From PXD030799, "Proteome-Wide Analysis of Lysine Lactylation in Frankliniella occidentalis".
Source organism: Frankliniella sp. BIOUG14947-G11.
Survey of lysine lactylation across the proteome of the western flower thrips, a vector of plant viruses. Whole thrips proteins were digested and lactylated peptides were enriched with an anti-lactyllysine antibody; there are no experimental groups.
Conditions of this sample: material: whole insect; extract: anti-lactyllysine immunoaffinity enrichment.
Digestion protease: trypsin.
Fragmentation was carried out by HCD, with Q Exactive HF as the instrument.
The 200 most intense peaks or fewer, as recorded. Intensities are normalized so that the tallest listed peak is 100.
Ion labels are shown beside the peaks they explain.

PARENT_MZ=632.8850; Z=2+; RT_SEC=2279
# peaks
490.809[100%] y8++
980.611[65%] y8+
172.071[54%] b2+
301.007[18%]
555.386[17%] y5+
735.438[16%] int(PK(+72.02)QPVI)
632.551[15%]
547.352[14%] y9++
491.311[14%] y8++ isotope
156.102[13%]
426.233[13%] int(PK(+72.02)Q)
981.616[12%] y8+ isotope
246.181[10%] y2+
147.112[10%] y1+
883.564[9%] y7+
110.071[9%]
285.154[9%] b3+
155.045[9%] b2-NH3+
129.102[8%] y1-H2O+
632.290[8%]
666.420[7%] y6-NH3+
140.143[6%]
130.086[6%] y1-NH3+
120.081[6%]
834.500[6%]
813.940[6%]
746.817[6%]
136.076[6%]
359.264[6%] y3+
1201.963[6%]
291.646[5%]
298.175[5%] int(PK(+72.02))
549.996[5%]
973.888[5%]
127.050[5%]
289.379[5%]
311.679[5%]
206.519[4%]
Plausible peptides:
1. GNLPK(+72.02)QPVIVK - fairly high, 90%
Modified residues: lactylation on K5 | Formula: C58H101N15O16 | Theoretical neutral mass: 1263.7551 Da | Matched intensity: 74% | Bonds covered: 7 of 10 | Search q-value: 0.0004